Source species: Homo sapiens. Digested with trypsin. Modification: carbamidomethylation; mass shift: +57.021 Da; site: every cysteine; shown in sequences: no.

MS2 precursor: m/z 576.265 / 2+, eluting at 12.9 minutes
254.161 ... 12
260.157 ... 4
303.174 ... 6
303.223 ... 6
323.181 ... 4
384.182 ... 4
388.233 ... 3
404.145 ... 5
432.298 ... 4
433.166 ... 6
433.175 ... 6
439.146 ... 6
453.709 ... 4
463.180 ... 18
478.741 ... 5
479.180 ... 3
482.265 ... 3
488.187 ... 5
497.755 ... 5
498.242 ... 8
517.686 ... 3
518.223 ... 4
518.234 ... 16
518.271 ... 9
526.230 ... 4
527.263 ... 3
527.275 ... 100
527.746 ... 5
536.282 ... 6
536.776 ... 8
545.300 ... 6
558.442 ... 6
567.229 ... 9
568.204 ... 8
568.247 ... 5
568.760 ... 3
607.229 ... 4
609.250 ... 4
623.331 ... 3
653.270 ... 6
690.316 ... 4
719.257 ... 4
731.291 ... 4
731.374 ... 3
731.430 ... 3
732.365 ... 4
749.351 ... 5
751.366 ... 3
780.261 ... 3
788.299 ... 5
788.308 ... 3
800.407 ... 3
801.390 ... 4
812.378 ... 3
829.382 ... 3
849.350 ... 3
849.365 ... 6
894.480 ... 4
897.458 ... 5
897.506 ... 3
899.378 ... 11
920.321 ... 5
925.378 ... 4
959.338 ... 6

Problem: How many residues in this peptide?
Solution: The peptide has 9 residues.

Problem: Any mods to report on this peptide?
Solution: Yes (phosphorylation on S3).

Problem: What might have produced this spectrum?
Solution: RPS(+79.97)GELEQR [0.99]

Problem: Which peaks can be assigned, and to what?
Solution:
b2	254.16
y2	303.17
b3-H3PO4	323.18
p-H3PO4++	527.28
y4	545.30
b5	607.23
y6	731.37
b7-H3PO4	751.37
b7	849.35
y8-H3PO4	897.46